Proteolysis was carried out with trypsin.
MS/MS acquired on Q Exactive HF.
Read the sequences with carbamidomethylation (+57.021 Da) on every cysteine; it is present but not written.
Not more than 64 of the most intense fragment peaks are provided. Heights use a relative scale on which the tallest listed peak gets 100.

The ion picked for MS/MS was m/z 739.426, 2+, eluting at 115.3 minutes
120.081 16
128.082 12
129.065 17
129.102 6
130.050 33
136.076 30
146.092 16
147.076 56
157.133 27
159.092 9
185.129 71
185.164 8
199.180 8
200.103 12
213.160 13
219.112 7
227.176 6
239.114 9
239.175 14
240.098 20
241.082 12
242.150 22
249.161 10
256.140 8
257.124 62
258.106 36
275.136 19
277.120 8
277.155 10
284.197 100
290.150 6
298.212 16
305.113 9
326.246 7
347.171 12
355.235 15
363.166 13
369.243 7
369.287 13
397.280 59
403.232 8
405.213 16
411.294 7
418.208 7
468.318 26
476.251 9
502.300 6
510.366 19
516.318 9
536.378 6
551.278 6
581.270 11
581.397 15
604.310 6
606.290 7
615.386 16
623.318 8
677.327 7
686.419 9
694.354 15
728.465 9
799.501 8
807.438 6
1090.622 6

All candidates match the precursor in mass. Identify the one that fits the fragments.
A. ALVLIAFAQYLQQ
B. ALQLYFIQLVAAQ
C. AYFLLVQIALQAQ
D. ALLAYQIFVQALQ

It is A, ALVLIAFAQYLQQ.

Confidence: 99%
Peak assignments:
120.08 immonium F
129.07 y1-H2O
130.05 y1-NH3
136.08 immonium Y
147.08 y1
157.13 a2
185.13 b2
185.16 LV-CO internal
199.18 LI-CO internal
200.10 AQ internal
213.16 LV internal
219.11 AF internal
227.18 LI internal
242.15 LQ internal
249.16 YL-CO internal
257.12 y2-H2O
258.11 y2-NH3
275.14 y2
277.16 YL internal
284.20 b3
290.15 AFA internal
298.21 LIA internal
347.17 FAQ internal
363.17 AQY internal
369.29 a4
397.28 b4
403.23 IAFA internal
405.21 QYL internal
418.21 AFAQ internal
476.25 AQYL internal
510.37 b5
551.28 y4
581.40 b6
728.47 b7
799.50 b8
1090.62 b10